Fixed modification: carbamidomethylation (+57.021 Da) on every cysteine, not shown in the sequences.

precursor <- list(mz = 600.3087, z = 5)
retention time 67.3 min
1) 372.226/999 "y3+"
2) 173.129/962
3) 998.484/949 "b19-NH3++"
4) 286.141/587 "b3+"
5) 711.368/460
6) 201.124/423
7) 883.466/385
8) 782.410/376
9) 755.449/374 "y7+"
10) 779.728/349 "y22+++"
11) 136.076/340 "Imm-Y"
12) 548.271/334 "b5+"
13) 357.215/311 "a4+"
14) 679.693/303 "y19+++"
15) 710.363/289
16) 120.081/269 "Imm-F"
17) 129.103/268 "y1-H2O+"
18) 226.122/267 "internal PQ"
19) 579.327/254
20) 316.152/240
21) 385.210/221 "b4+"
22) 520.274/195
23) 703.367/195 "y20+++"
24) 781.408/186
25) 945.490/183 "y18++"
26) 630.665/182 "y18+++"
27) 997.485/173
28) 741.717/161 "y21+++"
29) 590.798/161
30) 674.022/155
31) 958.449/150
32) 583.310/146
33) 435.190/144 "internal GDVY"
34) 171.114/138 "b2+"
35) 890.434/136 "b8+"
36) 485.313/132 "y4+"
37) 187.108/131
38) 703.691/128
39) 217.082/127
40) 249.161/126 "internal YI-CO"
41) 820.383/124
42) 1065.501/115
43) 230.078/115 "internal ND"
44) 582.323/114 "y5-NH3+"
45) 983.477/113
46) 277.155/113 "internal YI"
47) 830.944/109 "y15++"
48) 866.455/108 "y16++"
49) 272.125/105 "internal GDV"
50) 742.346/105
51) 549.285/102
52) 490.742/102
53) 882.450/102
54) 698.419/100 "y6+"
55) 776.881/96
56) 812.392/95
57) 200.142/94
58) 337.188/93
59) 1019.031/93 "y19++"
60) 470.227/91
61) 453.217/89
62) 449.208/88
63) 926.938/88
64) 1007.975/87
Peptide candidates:
  LGDVYINDAFGTAHRAHSSMVGVNLPQK	99%
PTMs: none
Chemical formula: C131H205N39O40S
Calculated mass: 2996.4927 Da
Mass error: +4.8 ppm
Explained intensity: 55%
Protein: Phosphoglycerate kinase (PGK1, A0A6J0SUG5)
Organism: Pogona vitticeps
Precursor neutral mass: 2996.507 Da
Probably co-isolated: SLDTAMSFVAR, 2+, precursor 599.30. Ions: b2+ 201.12, b3+ 316.15, y5+ 579.33, y7+ 781.41, y8+ 882.45, y9+ 997.49

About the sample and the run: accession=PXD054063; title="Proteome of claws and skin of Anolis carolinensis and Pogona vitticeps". The study's record names Anolis carolinensis and Pogona vitticeps. Conditions of this sample: material: back skin. Enzymatic digestion was performed using trypsin. Instrument and fragmentation method: Orbitrap Exploris 480, HCD.